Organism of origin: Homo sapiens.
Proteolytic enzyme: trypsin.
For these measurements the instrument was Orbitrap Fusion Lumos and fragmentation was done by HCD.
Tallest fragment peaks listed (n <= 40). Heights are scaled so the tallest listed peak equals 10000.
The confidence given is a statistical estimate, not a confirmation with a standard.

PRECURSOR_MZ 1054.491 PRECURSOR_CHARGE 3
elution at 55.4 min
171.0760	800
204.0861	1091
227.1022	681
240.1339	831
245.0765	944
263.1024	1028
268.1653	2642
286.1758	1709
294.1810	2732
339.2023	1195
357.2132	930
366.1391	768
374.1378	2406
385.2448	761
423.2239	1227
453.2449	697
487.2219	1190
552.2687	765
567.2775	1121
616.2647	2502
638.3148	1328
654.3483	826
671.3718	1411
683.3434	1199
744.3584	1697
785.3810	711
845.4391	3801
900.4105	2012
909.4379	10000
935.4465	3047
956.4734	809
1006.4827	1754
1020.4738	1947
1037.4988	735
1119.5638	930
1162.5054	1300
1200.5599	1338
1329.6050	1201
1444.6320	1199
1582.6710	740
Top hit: VSVVANTPSGPVEAFDFDEYQPEM(+15.99)LEKF, 85%
Mods: oxidation on M24
Formula: C143H209N31O48S
Intensity explained: 71%
Cleavages seen: 11 of 27
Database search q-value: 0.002
Taxon: Homo sapiens
Precursor neutral mass: 3160.451 Da
Peptide ends: one end was not made by the enzyme
Order not fixed by the main ion series: V1-V3, A5-T7, P8-F17, P22-E23, M24-L25, K27-F28
Assignments: y7 (909.4379), y7-CH4SO (845.4391), y2 (294.1810), b3-H2O (268.1653), internal PEM(+15.99)LE (616.2647), internal PEM(+15.99) (374.1378), y8-NH3 (1020.4738), b3 (286.1758), internal PEM(+15.99)LEK (744.3584), b7 (671.3718), y9 (1200.5599), y3 (423.2239), y10 (1329.6050), y5 (683.3434), y11 (1444.6320), internal PEM(+15.99)L (487.2219), internal PSGPVE (567.2775), internal FD (263.1024), internal DE (245.0765), internal SVVA (357.2132), b7-NH3 (654.3483), b4 (385.2448), y8 (1037.4988), internal PE (227.1022)